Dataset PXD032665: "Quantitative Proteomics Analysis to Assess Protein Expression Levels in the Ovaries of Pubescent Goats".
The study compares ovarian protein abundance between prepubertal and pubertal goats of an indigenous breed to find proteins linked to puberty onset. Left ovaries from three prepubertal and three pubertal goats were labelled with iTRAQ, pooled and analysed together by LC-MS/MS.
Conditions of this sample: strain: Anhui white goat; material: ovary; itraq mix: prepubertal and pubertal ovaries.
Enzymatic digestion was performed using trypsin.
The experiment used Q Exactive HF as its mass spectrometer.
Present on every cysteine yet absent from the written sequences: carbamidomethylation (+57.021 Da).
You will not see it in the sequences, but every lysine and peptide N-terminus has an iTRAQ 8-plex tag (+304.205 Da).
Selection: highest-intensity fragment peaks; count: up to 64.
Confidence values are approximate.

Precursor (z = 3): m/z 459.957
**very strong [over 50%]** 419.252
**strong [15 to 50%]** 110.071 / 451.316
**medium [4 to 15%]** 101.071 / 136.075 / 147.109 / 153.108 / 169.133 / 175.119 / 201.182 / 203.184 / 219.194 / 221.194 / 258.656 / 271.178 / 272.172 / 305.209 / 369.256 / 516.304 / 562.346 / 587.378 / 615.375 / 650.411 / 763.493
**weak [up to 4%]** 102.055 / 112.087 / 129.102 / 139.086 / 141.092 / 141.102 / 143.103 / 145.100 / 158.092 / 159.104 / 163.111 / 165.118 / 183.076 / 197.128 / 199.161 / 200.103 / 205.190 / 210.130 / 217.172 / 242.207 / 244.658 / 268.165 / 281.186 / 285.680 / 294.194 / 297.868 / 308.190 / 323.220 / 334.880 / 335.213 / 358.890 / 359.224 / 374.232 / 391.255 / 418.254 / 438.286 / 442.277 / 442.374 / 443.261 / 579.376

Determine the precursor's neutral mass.
In daltons, 1376.849, from (m/z − 1.00728) × 3.

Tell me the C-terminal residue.
Lysine (K).

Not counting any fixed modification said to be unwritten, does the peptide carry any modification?
The answer is no.

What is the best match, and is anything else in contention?
NPVIAQK
Reliability: confident, 99%

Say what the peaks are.
- 101.07: immonium Q
- 169.13: internal PV-CO
- 197.13: internal PV
- 200.10: internal AQ
- 305.21: tag ion
- 391.26: a1
- 419.25: b1
- 451.32: y1
- 516.30: b2
- 562.35: y2-NH3
- 579.38: y2
- 587.38: a3
- 615.38: b3
- 650.41: y3
- 763.49: y4

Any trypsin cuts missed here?
No missed sites.

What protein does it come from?
Stress-induced-phosphoprotein 1 (STIP1, A0A452E5N4), residues 524 to 530 (not unique: other genes encoding it, 2).

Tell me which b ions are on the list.
b1, b2 and b3.

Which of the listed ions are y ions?
y1, y2, y3 and y4.